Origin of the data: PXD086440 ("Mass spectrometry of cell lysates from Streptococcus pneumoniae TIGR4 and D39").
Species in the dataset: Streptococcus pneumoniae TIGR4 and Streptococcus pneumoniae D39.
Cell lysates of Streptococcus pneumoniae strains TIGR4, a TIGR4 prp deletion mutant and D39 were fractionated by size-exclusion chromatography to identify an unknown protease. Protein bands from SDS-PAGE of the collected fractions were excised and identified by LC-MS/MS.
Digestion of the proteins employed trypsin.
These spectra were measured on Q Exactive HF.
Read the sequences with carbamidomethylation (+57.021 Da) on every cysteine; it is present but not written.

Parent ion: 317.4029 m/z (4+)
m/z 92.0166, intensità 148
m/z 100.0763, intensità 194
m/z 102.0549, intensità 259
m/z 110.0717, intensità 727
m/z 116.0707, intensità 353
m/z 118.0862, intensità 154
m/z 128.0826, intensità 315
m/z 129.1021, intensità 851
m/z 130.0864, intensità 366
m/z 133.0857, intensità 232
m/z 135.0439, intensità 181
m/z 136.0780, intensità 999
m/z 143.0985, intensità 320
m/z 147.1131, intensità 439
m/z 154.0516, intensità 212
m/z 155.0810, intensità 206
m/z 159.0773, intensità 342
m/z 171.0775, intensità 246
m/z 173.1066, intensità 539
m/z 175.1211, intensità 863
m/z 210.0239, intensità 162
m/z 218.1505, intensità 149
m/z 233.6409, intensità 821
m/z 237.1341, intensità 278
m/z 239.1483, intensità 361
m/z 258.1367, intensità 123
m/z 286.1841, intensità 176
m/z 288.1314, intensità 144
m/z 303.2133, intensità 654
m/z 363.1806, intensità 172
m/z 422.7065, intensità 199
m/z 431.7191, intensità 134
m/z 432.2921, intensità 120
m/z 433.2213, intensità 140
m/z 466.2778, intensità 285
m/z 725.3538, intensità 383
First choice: ASM(ox)VHSGDYKR
P(correct): 0.99
PTMs: oxidation on M3 | Molecular formula: C52H83N17O18S | Monoisotopic mass: 1265.5823 Da | Protein: Large ribosomal subunit protein bL35 (rpmI, Q04KW8) | Taxon: Streptococcus pneumoniae | Neutral mass: 1265.582 Da | Residues the ladder does not order: A1-S2, M3-V4, S6-D8
Fragment assignments:
  175.1211 y1
  303.2133 y2
  466.2778 y3
  233.6409 y3^2+
  725.3538 y6
  363.1806 y6^2+
  431.7191 y7^2+
  159.0773 b2
  286.1841 y2-NH3
  422.7065 y7-H2O^2+
  237.1341 internal-VH
  110.0717 Imm-H
  136.0780 Imm-Y